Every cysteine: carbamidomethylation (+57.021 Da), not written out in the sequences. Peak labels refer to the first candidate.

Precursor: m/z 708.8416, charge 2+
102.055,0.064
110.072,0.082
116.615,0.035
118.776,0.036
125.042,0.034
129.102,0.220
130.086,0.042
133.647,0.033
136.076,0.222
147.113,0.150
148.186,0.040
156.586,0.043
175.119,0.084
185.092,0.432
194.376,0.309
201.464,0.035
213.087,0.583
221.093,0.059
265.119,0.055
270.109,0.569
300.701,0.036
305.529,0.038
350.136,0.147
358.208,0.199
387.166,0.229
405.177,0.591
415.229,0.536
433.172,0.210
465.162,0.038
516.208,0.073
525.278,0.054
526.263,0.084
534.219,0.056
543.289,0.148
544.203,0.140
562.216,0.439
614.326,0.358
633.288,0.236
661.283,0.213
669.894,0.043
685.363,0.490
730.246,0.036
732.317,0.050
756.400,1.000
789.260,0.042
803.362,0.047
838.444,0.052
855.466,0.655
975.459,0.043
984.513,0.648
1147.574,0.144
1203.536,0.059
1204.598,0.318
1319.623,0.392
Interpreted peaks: {"immonium E": 102.06, "y1-H2O": 129.10, "y1-NH3": 130.09, "immonium Y": 136.08, "y1": 147.11, "a2": 185.09, "b2": 213.09, "internal GY": 221.09, "b3": 270.11, "internal GYE": 350.14, "y3": 358.21, "a4": 405.18, "y4": 415.23, "b4": 433.17, "internal DGYE": 465.16, "y5-NH3": 526.26, "a5": 534.22, "y5": 543.29, "b5-H2O": 544.20, "b5": 562.22, "y6": 614.33, "a6": 633.29, "b6": 661.28, "y7": 685.36, "b7": 732.32, "y8": 756.40, "b8": 803.36, "y9-NH3": 838.44, "y9": 855.47, "y10": 984.51, "y11": 1147.57, "y12": 1204.60, "y13": 1319.62}
Suggested sequence: PDGYEVAAAQGPNK [very strong]
Mods: none | Molecular formula: C61H93N17O22 | Backbone bonds with an ion: 12 of 13 | Protein match: Carboxypeptidase N catalytic chain (CPN1, P15169) | Location: 131-144 | Taxon: Homo sapiens | Measured neutral mass: 1415.669 Da

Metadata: organism=Homo sapiens. The sample: extract: depleted plasma, basic reversed-phase peptide fraction; fraction: 2. Spectra were acquired by HCD fragmentation.